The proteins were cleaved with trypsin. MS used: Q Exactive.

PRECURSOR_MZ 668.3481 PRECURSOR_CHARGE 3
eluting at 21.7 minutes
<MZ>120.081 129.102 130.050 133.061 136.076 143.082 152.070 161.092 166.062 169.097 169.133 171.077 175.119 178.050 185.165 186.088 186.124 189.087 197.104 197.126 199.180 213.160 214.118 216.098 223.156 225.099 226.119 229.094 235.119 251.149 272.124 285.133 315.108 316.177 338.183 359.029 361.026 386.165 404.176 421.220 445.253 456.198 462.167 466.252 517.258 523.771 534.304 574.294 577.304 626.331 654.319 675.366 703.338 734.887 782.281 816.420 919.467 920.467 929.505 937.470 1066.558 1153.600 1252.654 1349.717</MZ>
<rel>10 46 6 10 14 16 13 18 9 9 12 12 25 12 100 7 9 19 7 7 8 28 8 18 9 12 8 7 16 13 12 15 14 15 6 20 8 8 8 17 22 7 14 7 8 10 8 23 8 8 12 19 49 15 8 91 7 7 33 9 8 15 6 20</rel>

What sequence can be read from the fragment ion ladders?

Given a precursor m/z of 668.3481 and a charge of 3+, the neutral mass equals 2002.022 Da.

y ladder, read from the C-terminal end, beginning with water plus a proton (19.018):
y1 175.119: +156.101 = R
y ion 445.253: +270.134 = a gap that could be N + R
y ion 574.294: +129.041 = E
y ion 703.338: +129.044 = E
y ion 816.420: +113.082 = L/I
y ion 929.505: +113.085 = L/I
y ion 1066.558: +137.053 = H
y ion 1153.600: +87.042 = S
y ion 1252.654: +99.054 = V
y ion 1349.717: +97.063 = P
Last y -> MH+ (whole peptide): 653.31 = residues left unassigned

Starting from a proton (1.007), the b series reads from the N-terminus:
b2 189.087: +188.080 = a gap that could be G + M, or S + T
b4 404.176: +215.089 = a gap that could be N + T, or Q + S
b5 517.258: +113.082 = L/I
b6 654.319: +137.061 = H
b ion 937.470: +283.151 = a gap that could be P + W

Putting the steps together: {188.080}{215.089}LHPVSHLLEE{270.134}R. This is not a full sequence. Any L could be I.

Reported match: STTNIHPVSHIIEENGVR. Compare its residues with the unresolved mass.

- ST: calculated 188.080, observed 188.080
- TN: calculated 215.091, observed 215.089
- NGV: calculated 270.133, observed 270.134
The whole peptide comes to 2002.023 Da, against 2002.022 measured.

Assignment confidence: 99%
Peak assignments: y1 (175.119) | y4 (445.253) | y5 (574.294) | y6 (703.338) | y7 (816.420) | y8 (929.505) | y9 (1066.558) | y10 (1153.600) | y10 2+ (577.304) | y11 (1252.654) | y12 (1349.717) | y12 2+ (675.366) | b2 (189.087) | b4 (404.176) | b5 (517.258) | b6 (654.319) | b9 (937.470) | y13-H2O 2+ (734.887) | b2-H2O (171.077) | b3-H2O (272.124) | b4-H2O (386.165) | b9-H2O (919.467) | a2 (161.092) | internal-SH-CO (197.104) | internal-TN (216.098) | internal-IH-CO (223.156) | internal-SH (225.099) | internal-HP (235.119) | internal-IH (251.149) | internal-SHI (338.183) | internal-HPVS (421.220) | internal-PVSHI (534.304) | b9-H2O M+1 (920.467)